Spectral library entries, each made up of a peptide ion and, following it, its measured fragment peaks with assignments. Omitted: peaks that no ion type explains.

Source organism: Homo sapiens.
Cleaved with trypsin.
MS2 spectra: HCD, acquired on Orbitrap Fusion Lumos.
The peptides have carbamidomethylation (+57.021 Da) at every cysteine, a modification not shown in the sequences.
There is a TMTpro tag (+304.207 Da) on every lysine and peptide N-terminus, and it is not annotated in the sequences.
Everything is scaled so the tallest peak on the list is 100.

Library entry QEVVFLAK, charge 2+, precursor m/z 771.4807
1. 305.214:32 [tag ion]
2. 433.273:40 [b1]
3. 451.320:75 [y1]
4. 505.331:11 [y2-NH3]
5. 522.358:55 [y2]
6. 534.321:11 [a2]
7. 562.316:61 [b2]
8. 633.390:16 [a3]
9. 635.442:40 [y3]
10. 661.385:79 [b3]
11. 732.458:7 [a4]
12. 760.453:100 [b4]
13. 762.474:10 [parent-H2O 2+]
14. 765.484:18 [y4-NH3]
15. 782.510:68 [y4]
16. 879.527:12 [a5]
17. 881.578:48 [y5]
18. 907.521:74 [b5]
19. 980.646:21 [y6]
20. 992.609:8 [a6]
21. 1020.605:67 [b6]
22. 1091.642:42 [b7]
23. 1109.686:19 [y7]
Probability: 0.99

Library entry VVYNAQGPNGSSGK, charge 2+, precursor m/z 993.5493
1. 305.214:26 [tag ion]
2. 376.288:32 [a1]
3. 404.283:84 [b1]
4. 451.319:20 [y1]
5. 503.351:63 [b2]
6. 508.341:25 [y2]
7. 595.373:29 [y3]
8. 638.422:6 [a3]
9. 666.415:29 [b3]
10. 682.406:12 [y4]
11. 739.426:22 [y5]
12. 780.457:39 [b4]
13. 851.494:43 [b5]
14. 950.522:35 [y7]
15. 979.551:49 [b6]
16. 984.543:14 [parent-H2O 2+]
17. 985.037:32 [parent-NH3 2+]
18. 1007.542:100 [y8]
19. 1036.572:25 [b7]
20. 1117.592:7 [y9-H2O]
21. 1118.573:21 [y9-NH3]
22. 1135.604:20 [y9]
23. 1206.635:22 [y10]
24. 1247.669:10 [b9]
25. 1304.691:9 [b10]
26. 1320.681:25 [y11]
27. 1466.713:7 [y12-NH3]
28. 1483.743:28 [y12]
29. 1582.812:23 [y13]
Probability: 0.99

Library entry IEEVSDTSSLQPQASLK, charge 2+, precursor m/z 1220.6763
1. 226.118:3 [internal QP]
2. 297.155:2 [internal PQA]
3. 305.214:10 [tag ion]
4. 384.187:2 [internal PQAS]
5. 390.303:7 [a1]
6. 418.299:19 [b1]
7. 451.320:31 [y1]
8. 547.341:11 [b2]
9. 564.405:13 [y2]
10. 648.389:2 [a3]
11. 651.436:24 [y3]
12. 676.384:24 [b3]
13. 722.474:17 [y4]
14. 747.458:4 [a4]
15. 775.452:22 [b4]
16. 844.475:2 [b5-H2O]
17. 850.532:4 [y5]
18. 862.485:9 [b5]
19. 929.574:4 [y6-H2O]
20. 930.564:2 [y6-NH3]
21. 947.585:100 [y6]
22. 977.511:25 [b6]
23. 1050.567:2 [a7]
24. 1057.633:4 [y7-H2O]
25. 1058.619:9 [y7-NH3]
26. 1060.551:2 [b7-H2O]
27. 1075.644:10 [y7]
28. 1078.559:11 [b7]
29. 1147.581:3 [b8-H2O]
30. 1165.592:9 [b8]
31. 1188.727:5 [y8]
32. 1211.670:6 [parent-H2O 2+]
33. 1224.627:3 [a9]
34. 1234.613:11 [b9-H2O]
35. 1252.625:12 [b9]
36. 1275.761:5 [y9]
37. 1337.713:4 [a10]
38. 1347.698:16 [b10-H2O]
39. 1362.793:7 [y10]
40. 1365.709:14 [b10]
41. 1463.840:7 [y11]
42. 1465.771:7 [a11]
43. 1475.755:5 [b11-H2O]
44. 1493.767:45 [b11]
45. 1578.865:3 [y12]
46. 1665.900:7 [y13]
47. 1718.879:4 [b13]
48. 1764.961:2 [y14]
49. 1789.915:3 [b14]
Probability: 0.99